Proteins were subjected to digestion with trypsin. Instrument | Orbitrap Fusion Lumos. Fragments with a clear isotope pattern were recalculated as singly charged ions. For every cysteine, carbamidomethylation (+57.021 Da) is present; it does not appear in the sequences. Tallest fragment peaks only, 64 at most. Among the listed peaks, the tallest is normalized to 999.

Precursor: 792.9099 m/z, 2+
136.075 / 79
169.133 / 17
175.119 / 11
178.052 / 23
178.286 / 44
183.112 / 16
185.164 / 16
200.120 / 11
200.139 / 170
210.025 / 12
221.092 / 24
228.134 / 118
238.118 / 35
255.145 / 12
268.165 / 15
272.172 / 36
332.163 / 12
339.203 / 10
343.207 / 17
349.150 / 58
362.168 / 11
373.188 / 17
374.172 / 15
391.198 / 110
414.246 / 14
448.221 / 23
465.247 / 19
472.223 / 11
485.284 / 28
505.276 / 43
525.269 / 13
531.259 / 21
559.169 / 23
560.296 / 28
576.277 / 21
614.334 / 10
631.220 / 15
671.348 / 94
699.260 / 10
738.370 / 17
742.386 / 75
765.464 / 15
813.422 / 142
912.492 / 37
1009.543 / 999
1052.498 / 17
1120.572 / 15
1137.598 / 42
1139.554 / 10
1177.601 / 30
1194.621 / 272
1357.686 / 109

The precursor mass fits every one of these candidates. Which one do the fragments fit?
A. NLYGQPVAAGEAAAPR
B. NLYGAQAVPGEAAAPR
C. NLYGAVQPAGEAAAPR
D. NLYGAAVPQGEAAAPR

Best fit: A
Tally of matched b and y ions: 18 for A, 13 for B, 14 for C and 13 for D.

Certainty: 0.99
Marked peaks: [(136.08, "immonium Y"), (175.12, "y1"), (200.14, "a2"), (221.09, "int(YG)"), (228.13, "b2"), (255.15, "y2-NH3"), (268.17, "int(PVA)"), (272.17, "y2"), (339.20, "int(PVAA)"), (343.21, "y3"), (349.15, "int(YGQ)"), (373.19, "b3-H2O"), (374.17, "b3-NH3"), (391.20, "b3"), (414.25, "y4"), (448.22, "b4"), (485.28, "y5"), (505.28, "y11^2+"), (525.27, "int(PVAAGE)"), (560.30, "y12-H2O^2+"), (576.28, "b5"), (671.35, "y7"), (742.39, "y8"), (813.42, "y9"), (912.49, "y10"), (1009.54, "y11"), (1120.57, "y12-NH3"), (1137.60, "y12"), (1177.60, "y13-NH3"), (1194.62, "y13"), (1357.69, "y14")]